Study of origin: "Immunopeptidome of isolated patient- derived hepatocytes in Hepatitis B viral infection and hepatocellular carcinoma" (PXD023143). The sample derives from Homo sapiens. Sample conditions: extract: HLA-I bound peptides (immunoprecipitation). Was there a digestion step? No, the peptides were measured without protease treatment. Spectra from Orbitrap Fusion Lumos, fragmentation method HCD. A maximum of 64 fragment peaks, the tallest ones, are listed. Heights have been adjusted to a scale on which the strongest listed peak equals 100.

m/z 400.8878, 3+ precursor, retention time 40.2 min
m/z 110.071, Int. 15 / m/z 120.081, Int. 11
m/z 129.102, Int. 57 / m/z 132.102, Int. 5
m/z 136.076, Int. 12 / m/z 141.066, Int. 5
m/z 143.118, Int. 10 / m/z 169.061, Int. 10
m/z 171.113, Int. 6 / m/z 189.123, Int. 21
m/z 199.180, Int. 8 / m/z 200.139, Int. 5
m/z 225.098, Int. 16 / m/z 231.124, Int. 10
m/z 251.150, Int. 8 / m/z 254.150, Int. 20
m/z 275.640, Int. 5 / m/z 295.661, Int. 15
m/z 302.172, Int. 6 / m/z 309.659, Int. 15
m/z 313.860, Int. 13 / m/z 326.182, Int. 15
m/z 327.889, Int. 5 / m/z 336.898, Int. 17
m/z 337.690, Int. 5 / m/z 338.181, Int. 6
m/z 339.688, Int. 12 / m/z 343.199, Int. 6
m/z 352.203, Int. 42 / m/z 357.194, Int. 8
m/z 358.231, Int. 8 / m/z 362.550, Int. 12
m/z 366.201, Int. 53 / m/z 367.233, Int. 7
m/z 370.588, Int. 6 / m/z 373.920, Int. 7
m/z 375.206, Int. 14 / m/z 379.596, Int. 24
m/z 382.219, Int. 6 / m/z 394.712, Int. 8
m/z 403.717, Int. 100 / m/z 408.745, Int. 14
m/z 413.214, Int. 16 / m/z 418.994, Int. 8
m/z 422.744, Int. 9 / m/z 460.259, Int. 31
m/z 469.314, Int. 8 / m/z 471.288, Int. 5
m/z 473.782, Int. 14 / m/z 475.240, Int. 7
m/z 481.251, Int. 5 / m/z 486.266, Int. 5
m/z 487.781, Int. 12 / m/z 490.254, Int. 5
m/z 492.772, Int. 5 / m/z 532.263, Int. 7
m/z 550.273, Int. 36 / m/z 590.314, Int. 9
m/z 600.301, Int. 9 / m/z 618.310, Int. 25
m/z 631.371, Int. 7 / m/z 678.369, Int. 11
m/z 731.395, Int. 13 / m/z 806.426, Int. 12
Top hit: (pyro)-QGIIGAKHSHLG
Conf.: 99%
Could also be: none in contention
Chemical formula: C53H85N17O15; Intensity explained: 50%; Backbone bonds with an ion: 9 of 11; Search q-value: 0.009; Order taken from the database: Q1-G2, L11-G12
Ion assignments: y2 at 189.123, y3 at 326.182, y4 at 413.214, y5 at 550.273, y5^2 at 275.640, y6 at 678.369, y6^2 at 339.688, y7^2 at 375.206, y8 at 806.426, y8^2 at 403.717, y9^2 at 460.259, b2 at 169.061, y2-H2O at 171.113, y5-H2O at 532.263, y7-H2O at 731.395, y7-H2O^2 at 366.201, y8-H2O^2 at 394.712, a2 at 141.066, a3 at 254.150, internal AK at 200.139, internal HS at 225.098, internal HL at 251.150, internal SHL at 338.181, internal HSHL at 475.240, internal KHSH at 490.254, imm. H at 110.071